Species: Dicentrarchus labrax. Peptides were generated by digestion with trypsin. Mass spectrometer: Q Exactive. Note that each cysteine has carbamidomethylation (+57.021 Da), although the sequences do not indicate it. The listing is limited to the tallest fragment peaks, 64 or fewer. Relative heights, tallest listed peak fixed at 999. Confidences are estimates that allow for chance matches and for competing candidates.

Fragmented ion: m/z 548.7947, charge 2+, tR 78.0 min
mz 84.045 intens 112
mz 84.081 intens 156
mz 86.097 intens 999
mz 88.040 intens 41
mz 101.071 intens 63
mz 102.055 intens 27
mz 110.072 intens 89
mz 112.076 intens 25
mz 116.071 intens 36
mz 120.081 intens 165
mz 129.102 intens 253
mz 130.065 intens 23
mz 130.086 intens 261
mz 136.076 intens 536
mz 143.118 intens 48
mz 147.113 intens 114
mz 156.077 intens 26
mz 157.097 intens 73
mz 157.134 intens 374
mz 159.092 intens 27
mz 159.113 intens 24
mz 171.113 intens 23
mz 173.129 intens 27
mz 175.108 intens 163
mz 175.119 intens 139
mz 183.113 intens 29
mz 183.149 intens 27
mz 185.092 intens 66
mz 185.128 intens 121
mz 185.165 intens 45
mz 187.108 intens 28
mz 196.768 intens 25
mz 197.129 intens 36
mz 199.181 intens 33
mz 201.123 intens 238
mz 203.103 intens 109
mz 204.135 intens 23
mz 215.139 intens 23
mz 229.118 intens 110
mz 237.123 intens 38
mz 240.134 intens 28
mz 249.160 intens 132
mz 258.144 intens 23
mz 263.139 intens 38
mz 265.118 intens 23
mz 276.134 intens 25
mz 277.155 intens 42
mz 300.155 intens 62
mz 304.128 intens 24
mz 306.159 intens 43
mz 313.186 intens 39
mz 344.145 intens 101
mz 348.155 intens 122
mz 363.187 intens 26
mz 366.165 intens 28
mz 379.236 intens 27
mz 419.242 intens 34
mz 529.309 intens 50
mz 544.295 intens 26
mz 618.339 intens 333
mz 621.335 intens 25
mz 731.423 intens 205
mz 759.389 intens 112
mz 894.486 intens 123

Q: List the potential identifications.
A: TTYIAQLMR [99%]

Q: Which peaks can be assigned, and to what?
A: L/I immonium (86.097) | Y immonium (136.076) | internal IA-CO (157.134) | y5 (618.339) | y6 (731.423) | a2 (175.108) | y1 (175.119) | internal YI-CO (249.160) | y7 (894.486) | b3-H2O (348.155) | internal IA (185.128) | Q-NH3 immonium (84.045) | b2 (203.103) | b2-H2O (185.092) | Q immonium (101.071) | y2 (306.159) | internal YI (277.155) | internal IAQ (313.186) | internal TY-CO (237.123) | y3 (419.242) | b3 (366.165) | internal TY (265.118)

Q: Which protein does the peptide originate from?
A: SAM-dependent MTase RsmB/NOP-type domain-containing protein (A0A8C4GE85), residues 411 to 419 (other genes whose proteins hold it: 3).

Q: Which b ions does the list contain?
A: b2 and b3.

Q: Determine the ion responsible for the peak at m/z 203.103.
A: m/z 203.103 represents b2, namely the first 2 residues (TT), charge 1+.

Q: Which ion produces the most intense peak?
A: m/z 86.097 is identified as L/I immonium, representing the immonium ion of leucine or isoleucine.